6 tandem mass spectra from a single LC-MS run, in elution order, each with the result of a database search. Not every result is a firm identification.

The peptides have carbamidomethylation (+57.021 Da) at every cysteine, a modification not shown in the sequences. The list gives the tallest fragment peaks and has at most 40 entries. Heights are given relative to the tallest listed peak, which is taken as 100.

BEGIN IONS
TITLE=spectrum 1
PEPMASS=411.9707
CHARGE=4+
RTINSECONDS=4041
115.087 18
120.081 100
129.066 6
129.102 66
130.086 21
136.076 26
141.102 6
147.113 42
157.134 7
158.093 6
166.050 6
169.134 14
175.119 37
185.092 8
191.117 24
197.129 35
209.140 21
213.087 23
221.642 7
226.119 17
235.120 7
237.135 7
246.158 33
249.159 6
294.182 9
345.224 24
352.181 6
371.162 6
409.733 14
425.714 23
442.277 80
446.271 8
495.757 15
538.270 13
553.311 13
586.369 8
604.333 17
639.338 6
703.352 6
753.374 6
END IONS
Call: unknown

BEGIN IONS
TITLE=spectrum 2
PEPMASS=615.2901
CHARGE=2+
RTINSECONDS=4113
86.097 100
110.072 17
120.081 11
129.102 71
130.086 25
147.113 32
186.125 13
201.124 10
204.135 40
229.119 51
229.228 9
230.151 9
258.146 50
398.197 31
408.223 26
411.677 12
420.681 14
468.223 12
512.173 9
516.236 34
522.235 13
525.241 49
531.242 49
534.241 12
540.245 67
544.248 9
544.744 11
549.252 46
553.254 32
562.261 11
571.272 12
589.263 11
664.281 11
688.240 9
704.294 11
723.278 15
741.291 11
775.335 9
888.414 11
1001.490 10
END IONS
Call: not identified

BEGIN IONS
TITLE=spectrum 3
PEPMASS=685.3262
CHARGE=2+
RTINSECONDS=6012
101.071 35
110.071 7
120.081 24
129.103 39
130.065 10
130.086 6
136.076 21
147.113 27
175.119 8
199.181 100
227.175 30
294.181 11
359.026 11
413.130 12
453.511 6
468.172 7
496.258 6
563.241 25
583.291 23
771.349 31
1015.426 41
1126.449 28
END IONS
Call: unknown

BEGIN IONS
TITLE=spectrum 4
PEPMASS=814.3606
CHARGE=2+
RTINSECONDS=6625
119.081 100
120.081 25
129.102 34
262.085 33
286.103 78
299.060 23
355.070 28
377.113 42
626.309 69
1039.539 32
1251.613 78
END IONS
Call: not identified

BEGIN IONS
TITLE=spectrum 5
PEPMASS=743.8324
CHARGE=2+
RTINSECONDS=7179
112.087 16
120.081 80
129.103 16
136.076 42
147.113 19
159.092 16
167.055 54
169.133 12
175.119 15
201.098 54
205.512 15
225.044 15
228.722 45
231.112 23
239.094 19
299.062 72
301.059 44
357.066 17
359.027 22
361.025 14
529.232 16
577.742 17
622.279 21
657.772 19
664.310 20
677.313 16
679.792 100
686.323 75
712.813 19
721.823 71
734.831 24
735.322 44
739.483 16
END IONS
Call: unknown

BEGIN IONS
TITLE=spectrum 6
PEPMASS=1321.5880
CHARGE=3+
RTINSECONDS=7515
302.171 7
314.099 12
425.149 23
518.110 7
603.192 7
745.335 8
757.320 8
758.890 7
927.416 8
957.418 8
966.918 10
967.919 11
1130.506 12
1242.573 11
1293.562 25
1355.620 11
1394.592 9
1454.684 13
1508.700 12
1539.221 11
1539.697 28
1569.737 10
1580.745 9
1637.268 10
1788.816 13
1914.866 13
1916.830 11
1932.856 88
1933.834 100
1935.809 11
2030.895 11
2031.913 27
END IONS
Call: NEDEDSAQKLYTLCTYVPCTNFHGLTNVNVDSEE
Estimated confidence: tentative, 60%
Also possible: none of these (tentative, 40%)
Ions assigned:
| m/z | ion |
|---|---|
| 425.149 | int CTY |
| 603.192 | b5 |
| 745.335 | b13-H2O 2+ |
| 957.418 | b16-H2O 2+ |
| 966.918 | y17 2+ |
| 1130.506 | b10 |
| 1293.562 | b11 |
| 1394.592 | b12 |
| 1637.268 | y28 2+ |
| 1914.866 | y17-H2O |
| 1932.856 | y17 |
| 2030.895 | b17 |
| 2031.913 | y18 |

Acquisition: The sample was sourced from Caenorhabditis elegans. Sample details: material: whole animals, neuronal proteins labelled by TurboID; genotype: pan-neuronal pkc-1(A160E) gain of function; pan-neuronal TurboID; time: young adult; extract: streptavidin-enriched proteins, total peptides. Proteolytic enzyme: trypsin. Instrument: Q Exactive HF; fragmentation: HCD.